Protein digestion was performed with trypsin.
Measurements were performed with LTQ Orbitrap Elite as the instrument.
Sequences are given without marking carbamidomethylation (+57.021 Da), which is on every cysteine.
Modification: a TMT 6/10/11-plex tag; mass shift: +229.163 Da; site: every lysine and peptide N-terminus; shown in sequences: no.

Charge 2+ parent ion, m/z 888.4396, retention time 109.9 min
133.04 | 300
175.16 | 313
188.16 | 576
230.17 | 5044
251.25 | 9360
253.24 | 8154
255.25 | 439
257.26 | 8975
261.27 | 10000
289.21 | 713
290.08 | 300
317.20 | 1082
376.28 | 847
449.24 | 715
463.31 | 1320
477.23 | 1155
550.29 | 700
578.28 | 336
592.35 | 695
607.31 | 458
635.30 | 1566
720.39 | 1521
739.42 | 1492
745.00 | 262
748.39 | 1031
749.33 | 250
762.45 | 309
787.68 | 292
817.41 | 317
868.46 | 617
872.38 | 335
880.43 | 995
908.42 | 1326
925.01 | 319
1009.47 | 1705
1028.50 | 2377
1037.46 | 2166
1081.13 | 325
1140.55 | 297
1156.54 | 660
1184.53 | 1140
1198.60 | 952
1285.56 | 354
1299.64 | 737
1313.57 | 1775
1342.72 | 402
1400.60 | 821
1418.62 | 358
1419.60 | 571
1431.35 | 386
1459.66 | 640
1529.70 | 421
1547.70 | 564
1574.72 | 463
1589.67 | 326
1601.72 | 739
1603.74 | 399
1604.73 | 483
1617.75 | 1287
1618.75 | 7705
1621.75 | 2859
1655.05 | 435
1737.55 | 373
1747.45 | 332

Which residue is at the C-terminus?
Lysine, written K.

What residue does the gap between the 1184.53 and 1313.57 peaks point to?
The residue matching the gap of 129.04 is glutamate (E), residue mass 129.04.

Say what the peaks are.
{"133.04": "C(cam) immonium", "230.17": "tag ion", "289.21": "a1", "317.20": "b1", "376.28": "y1", "449.24": "a2", "463.31": "y2", "477.23": "b2", "550.29": "a3", "578.28": "b3", "592.35": "y3", "607.31": "a4", "635.30": "b4", "720.39": "a5", "739.42": "y4", "748.39": "b5", "868.46": "y5", "880.43": "a6", "908.42": "b6", "1009.47": "a7", "1028.50": "y6", "1037.46": "b7", "1156.54": "a8", "1184.53": "b8", "1198.60": "y8", "1299.64": "y9", "1313.57": "b9", "1400.60": "b10"}

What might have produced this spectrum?
SCTGLCEFESK
How sure: 99%

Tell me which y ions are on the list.
y1, y2, y3, y4, y5, y6, y8 and y9.

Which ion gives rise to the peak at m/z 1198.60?
Identity of m/z 1198.60: y8 - the last 8 residues (GLCEFESK), charge 1+.